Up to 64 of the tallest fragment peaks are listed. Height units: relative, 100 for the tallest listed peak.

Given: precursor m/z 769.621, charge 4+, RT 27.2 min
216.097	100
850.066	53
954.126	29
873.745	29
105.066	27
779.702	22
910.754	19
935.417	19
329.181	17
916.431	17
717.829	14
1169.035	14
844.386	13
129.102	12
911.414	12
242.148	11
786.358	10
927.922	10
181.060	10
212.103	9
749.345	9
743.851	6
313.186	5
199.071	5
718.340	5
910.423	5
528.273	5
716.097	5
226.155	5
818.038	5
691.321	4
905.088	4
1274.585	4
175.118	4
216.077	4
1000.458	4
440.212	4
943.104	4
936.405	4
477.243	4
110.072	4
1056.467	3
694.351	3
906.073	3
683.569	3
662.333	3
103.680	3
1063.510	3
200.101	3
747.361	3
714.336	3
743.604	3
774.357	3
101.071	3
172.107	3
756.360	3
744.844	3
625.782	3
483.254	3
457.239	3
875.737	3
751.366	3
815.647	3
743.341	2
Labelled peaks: 175.118 [y1 +R]; 477.243 [y4 +STN]; 749.345 [y7 +SGQ]; 935.417 [y9 +GE]; 1063.510 [y10 +K]; 717.829 [y14^2+]; 786.358 [y15^2+ +H]; 927.922 [y17^2+ +PW]; 1056.467 [y19^2+ +QE]; 779.702 [y21^3+ +PK]; 1274.585 [y23^2+ +PN]; 850.066 [y23^3+]; 873.745 [y24^3+ +A]; 916.431 [y25^3+ +Q]; 954.126 [y26^3+ +I]; 216.097 [b2 +SQ]; 329.181 [b3 +I]; 457.239 [b4 +Q]; 528.273 [b5 +A]; 199.071 [b2-17]; 440.212 [b4-17]; 172.107 [internal QA-28]; 200.101 [internal QA]; 212.103 [internal PN]; 226.155 [internal PK]; 242.148 [internal QI]; 313.186 [internal IQA]; 483.254 [internal PKQE]; 694.351 [internal PNPKQE]; 101.071 [Imm-Q]; 110.072 [Imm-H]
Best candidate: SQIQAPNPKQEPWHGENAKGESGQSTNR (confidence 99%)
Modified residues: none | Cleavages seen: 14 of 27 | Protein match: Semenogelin-1 (SEMG1, P04279) | Location: 386-413 | Protein's organism: Homo sapiens

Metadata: In terms of species, the sample is from Homo sapiens. Experimental condition: material: ejaculated spermatozoa. The sample was digested using trypsin. Peptides were fragmented with HCD.